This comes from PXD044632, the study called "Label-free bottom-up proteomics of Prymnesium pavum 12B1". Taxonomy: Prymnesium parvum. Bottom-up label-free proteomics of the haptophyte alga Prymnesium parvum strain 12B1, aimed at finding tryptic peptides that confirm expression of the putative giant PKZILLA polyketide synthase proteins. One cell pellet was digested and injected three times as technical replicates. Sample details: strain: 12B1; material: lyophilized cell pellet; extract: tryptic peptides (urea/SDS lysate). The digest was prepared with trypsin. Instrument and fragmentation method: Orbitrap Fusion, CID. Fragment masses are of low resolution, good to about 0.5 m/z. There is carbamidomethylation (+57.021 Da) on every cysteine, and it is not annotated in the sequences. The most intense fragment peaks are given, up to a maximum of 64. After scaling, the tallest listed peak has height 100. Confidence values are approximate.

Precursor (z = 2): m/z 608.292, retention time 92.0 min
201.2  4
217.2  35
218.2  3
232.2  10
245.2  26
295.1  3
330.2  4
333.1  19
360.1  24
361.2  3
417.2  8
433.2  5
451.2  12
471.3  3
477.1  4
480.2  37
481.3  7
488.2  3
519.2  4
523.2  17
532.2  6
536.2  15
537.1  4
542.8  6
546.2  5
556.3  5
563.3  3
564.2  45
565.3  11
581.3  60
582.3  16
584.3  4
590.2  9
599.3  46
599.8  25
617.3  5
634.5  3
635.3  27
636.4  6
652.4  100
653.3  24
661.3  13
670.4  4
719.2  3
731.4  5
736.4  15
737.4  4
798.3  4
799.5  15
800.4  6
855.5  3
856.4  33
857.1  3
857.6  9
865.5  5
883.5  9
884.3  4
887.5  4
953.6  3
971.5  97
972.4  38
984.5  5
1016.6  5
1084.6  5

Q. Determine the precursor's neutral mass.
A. Neutral mass = 2 × (m/z − 1.00728) = 1214.569 Da.

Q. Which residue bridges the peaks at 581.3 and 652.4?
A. The distance between the peaks is 71.1, which fits the residue mass of alanine (A), 71.0.

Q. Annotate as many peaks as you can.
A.
m/z 217.2: a2
m/z 232.2: y2
m/z 245.2: b2
m/z 333.1: y3
m/z 360.1: b3
m/z 361.2: b3 13C
m/z 417.2: b4
m/z 480.2: y4
m/z 481.3: y4 13C
m/z 536.2: a5
m/z 542.8: y10^2+
m/z 546.2: b5-H2O
m/z 563.3: y5-H2O
m/z 564.2: b5
m/z 565.3: b5 13C
m/z 581.3: y5
m/z 582.3: y5 13C
m/z 599.3: precursor-H2O^2+
m/z 617.3: b6-H2O
m/z 635.3: b6
m/z 636.4: b6 13C
m/z 652.4: y6
m/z 653.3: y6 13C
m/z 736.4: b7
m/z 737.4: b7 13C
m/z 799.5: y7
m/z 800.4: y7 13C
m/z 855.5: a8
m/z 856.4: y8
m/z 865.5: b8-H2O
m/z 883.5: b8
m/z 884.3: b8 13C
m/z 971.5: y9
m/z 972.4: y9 13C
m/z 984.5: b9
m/z 1084.6: y10

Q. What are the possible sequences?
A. MLDGFATFTGR
Estimated confidence: 99%

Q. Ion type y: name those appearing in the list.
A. y2, y3, y4, y5, y6, y7, y8, y9 and y10.

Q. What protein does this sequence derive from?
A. ATP-dependent Clp protease proteolytic subunit (AB1Y20_017738, A0AB34JQA1), residues 201 to 211.

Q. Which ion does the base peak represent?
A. The signal at m/z 652.4 corresponds to y6, namely the last 6 residues (ATFTGR), charge 1+.